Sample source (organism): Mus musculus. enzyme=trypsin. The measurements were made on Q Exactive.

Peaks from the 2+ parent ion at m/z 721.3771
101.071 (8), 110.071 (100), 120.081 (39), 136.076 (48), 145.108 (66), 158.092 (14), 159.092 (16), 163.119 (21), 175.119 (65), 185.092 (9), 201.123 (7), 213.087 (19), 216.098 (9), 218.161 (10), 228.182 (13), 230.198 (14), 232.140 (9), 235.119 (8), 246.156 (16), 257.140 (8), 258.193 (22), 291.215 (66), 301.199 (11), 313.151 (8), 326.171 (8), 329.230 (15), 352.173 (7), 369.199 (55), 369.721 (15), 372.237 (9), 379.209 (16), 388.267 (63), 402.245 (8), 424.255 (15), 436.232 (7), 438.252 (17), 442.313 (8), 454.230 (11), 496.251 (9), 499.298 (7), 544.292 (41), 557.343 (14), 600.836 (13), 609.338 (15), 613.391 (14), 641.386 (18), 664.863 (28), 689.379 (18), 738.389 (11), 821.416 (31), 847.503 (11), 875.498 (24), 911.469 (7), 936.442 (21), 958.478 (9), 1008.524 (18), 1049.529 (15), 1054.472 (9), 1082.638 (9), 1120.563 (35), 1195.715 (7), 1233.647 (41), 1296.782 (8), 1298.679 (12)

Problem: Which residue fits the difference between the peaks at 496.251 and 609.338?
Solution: The gap comes to 113.087. The residue that fits is leucine or isoleucine (L/I), residue mass 113.084.

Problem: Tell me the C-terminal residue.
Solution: It is arginine (R).

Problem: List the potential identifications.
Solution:
#1 (+144.10)-LALDM(+15.99)EISAYR (prob. 0.99)

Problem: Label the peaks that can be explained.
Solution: 136.076 immonium Y; 145.108 tag ion; 158.092 y1-NH3+; 175.119 y1+; 230.198 a1+; 258.193 b1+; 329.230 b2+; 442.313 b3+; 496.251 y4+; 557.343 b4+; 609.338 y5+; 689.379 prec-CH4SO++; 821.416 y7-CH4SO+; 936.442 y8-CH4SO+; 1049.529 y9-CH4SO+; 1120.563 y10-CH4SO+

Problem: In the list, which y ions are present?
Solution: y1, y4 and y5.

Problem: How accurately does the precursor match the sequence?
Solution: The error is -0.6 ppm relative to the theoretical m/z of 721.3775.

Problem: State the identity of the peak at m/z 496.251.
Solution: Assignment for m/z 496.251: y4+, i.e. the last 4 residues (SAYR), charge 1+.

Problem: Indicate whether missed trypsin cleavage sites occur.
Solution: No site was missed.